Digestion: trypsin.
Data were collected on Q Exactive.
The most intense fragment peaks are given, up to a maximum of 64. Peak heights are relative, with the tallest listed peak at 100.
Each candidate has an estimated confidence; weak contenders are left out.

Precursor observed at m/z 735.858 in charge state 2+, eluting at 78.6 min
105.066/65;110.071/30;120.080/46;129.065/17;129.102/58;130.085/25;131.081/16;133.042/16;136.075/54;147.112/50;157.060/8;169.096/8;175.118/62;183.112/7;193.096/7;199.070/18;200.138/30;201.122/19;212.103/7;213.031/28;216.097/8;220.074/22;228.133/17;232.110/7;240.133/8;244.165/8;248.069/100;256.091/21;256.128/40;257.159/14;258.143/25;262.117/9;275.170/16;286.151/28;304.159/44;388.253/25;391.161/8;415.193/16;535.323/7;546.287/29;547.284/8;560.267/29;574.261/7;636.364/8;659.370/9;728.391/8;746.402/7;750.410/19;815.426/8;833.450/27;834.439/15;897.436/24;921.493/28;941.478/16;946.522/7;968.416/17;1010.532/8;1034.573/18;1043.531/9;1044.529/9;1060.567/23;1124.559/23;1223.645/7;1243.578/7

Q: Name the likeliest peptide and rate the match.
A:
  SC[Carbamidomethyl]VNLM[Oxidation]NTFLQK (99%)

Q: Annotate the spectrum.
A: immonium F 120.08, y1-H2O 129.10, y1-NH3 130.09, immonium C(cam) 133.04, y1 147.11, a2 220.07, b2 248.07, y2-H2O 257.16, y2-NH3 258.14, y2 275.17, y3 388.25, y4 535.32, b5 574.26, y5 636.36, y6 750.41, y7-CH4SO 833.45, y7 897.44, y8 1010.53, y9-CH4SO 1060.57, y9 1124.56, y10 1223.65

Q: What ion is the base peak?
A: The ion at m/z 248.069 is b2, corresponding to the first 2 residues (SC), charge 1+.

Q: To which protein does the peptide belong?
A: Translocation protein SEC62 (MEDL_47116, A0A8S3U0C8), residues 185 to 196.

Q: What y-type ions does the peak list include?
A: y1, y2, y3, y4, y5, y6, y7, y8, y9 and y10.

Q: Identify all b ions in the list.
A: b2 and b5.